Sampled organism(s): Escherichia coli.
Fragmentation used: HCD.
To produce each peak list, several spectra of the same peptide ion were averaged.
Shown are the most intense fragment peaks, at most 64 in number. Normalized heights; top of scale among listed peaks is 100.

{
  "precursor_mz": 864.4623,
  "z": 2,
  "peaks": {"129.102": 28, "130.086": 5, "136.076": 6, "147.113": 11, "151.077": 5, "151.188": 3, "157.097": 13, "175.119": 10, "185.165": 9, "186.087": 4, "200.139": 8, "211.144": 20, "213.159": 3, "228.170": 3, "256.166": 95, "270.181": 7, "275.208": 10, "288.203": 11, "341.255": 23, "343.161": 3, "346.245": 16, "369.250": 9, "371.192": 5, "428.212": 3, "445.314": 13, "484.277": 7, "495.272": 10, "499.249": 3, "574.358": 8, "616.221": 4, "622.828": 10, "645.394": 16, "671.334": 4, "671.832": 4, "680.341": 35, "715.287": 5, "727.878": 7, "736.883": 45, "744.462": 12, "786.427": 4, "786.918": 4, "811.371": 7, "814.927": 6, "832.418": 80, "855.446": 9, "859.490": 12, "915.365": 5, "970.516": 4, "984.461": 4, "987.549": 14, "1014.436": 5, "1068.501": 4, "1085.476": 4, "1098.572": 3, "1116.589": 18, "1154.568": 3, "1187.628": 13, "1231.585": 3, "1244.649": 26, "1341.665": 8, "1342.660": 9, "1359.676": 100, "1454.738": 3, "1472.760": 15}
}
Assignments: {"147.11": "y1", "275.21": "y2", "346.25": "y3", "445.31": "y4", "574.36": "y5", "645.39": "y6", "744.46": "y7", "859.49": "y8", "987.55": "y9", "1116.59": "y10", "1187.63": "y11", "1244.65": "y12", "622.83": "y12^2", "1359.68": "y13", "680.34": "y13^2", "1472.76": "y14", "736.88": "y14^2", "814.93": "y16^2", "157.10": "b2", "256.17": "b3", "369.25": "b4", "484.28": "b5", "984.46": "b10", "1154.57": "b12", "130.09": "y1-NH3", "970.52": "y9-NH3", "1098.57": "y10-H2O", "1341.67": "y13-H2O", "1342.66": "y13-NH3", "671.33": "y13-H2O^2", "671.83": "y13-NH3^2", "1454.74": "y14-H2O", "727.88": "y14-H2O^2", "129.10": "a2", "228.17": "a3", "341.26": "a4", "185.17": "internal-VI-CO", "200.14": "internal-AK", "213.16": "internal-VI", "270.18": "internal-GVI", "343.16": "internal-QDV", "371.19": "internal-AEVA"}
Peptide: VGVIN[+0.9840]GAEQDVAEVAKK
Reliability: confident, 99%
Modifications: deamidation on N5; Bonds covered: 16 of 16; Source protein: Lipoprotein 28 (nlpA, P04846)